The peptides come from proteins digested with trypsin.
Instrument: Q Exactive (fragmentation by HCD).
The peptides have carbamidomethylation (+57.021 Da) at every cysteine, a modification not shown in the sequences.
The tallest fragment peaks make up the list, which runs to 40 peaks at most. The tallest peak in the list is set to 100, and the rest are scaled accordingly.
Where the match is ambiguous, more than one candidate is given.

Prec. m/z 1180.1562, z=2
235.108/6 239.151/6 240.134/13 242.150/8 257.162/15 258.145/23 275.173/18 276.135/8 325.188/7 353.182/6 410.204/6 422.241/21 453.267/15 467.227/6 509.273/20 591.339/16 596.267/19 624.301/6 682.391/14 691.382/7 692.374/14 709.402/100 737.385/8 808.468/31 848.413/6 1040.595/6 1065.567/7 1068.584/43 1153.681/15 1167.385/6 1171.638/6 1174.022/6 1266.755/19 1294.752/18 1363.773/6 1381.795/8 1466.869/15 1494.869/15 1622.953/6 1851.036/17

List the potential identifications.
RPQVLDVPYLLSIQLDSFQK - high, 99%

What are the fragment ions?
235.108 [int. SF]; 242.150 [int. IQ]; 257.162 [y2-H2O]; 258.145 [y2-NH3]; 275.173 [y2]; 276.135 [int. FQ]; 325.188 [int. PQV]; 422.241 [y3]; 509.273 [y4]; 591.339 [b10 2+]; 624.301 [y5]; 682.391 [b12-H2O 2+]; 692.374 [b6-NH3]; 709.402 [b6]; 737.385 [y6]; 808.468 [b7]; 848.413 [y7-NH3]; 1040.595 [a9]; 1065.567 [y9]; 1068.584 [b9]; 1171.638 [prec-NH3 2+]; 1266.755 [a11]; 1294.752 [b11]; 1363.773 [b12-H2O]; 1381.795 [b12]; 1466.869 [a13]; 1494.869 [b13]; 1851.036 [b16]